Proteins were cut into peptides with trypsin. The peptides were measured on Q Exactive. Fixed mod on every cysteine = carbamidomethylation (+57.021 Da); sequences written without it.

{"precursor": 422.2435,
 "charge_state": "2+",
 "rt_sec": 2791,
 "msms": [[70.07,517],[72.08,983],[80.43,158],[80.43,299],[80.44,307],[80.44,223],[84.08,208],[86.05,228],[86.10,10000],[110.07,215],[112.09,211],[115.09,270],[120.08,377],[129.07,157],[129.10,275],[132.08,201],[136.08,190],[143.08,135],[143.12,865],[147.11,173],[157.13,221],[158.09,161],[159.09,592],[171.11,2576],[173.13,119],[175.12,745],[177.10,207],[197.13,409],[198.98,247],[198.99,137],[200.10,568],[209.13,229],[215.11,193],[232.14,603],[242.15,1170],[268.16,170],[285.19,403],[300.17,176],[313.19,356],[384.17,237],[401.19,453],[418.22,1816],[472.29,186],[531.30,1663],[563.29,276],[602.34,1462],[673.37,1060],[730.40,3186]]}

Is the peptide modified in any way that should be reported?
No modification to report.

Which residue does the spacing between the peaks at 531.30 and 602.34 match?
They sit 71.04 apart, and that matches alanine (A) (residue mass 71.04).

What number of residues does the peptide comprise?
8 residues long.

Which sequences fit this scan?
#1 LGAALWGR: 99%

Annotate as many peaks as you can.
86.10 -> immonium L/I, 112.09 -> immonium R-NH3, 115.09 -> AA-CO internal, 129.07 -> GA internal, 143.08 -> AA internal, 143.12 -> a2+, 158.09 -> y1-NH3+, 159.09 -> immonium W, 171.11 -> b2+, 175.12 -> y1+, 200.10 -> GAA internal, 215.11 -> y2-NH3+, 232.14 -> y2+, 242.15 -> b3+, 285.19 -> a4+, 300.17 -> LW internal, 313.19 -> b4+, 401.19 -> y3-NH3+, 418.22 -> y3+, 531.30 -> y4+, 602.34 -> y5+, 673.37 -> y6+, 730.40 -> y7+

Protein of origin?
Protein tyrosine phosphatase receptor type C-associated protein (PTPRCAP, Q1RMJ1), residues 68 to 75.